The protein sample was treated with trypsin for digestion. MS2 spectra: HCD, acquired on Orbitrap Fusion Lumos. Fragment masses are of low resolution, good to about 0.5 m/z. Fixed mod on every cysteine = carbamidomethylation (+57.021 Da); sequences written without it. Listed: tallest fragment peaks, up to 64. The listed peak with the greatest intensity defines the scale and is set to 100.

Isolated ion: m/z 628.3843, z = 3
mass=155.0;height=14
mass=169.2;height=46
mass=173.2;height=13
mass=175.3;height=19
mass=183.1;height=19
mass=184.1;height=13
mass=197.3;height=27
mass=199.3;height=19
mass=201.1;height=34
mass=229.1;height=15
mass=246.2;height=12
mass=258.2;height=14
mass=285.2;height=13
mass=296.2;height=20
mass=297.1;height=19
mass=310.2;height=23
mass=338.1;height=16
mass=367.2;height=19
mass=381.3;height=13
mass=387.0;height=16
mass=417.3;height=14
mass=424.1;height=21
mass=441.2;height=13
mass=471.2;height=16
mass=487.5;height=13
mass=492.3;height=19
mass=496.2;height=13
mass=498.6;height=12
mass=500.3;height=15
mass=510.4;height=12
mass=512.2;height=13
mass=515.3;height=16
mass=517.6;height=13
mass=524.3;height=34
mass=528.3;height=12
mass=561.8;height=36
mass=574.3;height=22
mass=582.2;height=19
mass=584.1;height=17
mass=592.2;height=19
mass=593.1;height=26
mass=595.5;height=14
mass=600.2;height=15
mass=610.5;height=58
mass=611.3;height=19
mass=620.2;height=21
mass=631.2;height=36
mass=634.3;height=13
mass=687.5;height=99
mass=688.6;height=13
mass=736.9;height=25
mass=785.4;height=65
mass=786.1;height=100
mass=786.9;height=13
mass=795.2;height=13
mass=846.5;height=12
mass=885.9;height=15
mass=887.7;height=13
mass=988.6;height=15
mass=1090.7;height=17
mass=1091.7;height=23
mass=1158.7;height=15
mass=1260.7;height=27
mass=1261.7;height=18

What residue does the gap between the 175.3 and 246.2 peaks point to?
The residue matching the gap of 70.9 is alanine (A), residue mass 71.0.

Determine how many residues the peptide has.
Residues: 17.

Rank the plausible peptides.
ISLPVIGLDEILKFVAR 0.99

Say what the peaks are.
173.2 a2 or y3 2+, 175.3 y1, 183.1 b2-H2O, 201.1 b2, 229.1 y2-NH3, 246.2 y2, 296.2 b3-H2O, 367.2 y6 2+, 492.3 y4, 510.4 b5, 524.3 y14 3+, 561.8 y15 3+, 595.5 a6, 631.2 y11 2+, 687.5 y12 2+, 736.9 y13 2+, 785.4 y14 2+, 846.5 y7, 1090.7 y9, 1260.7 y11, 1261.7 y11 M+1

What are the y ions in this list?
y1, y2, y4, y6, y7, y9, y11, y12, y13, y14 and y15.

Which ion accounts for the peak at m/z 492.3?
That's y4 at m/z 492.3, in other words the last 4 residues (FVAR), charge 1+.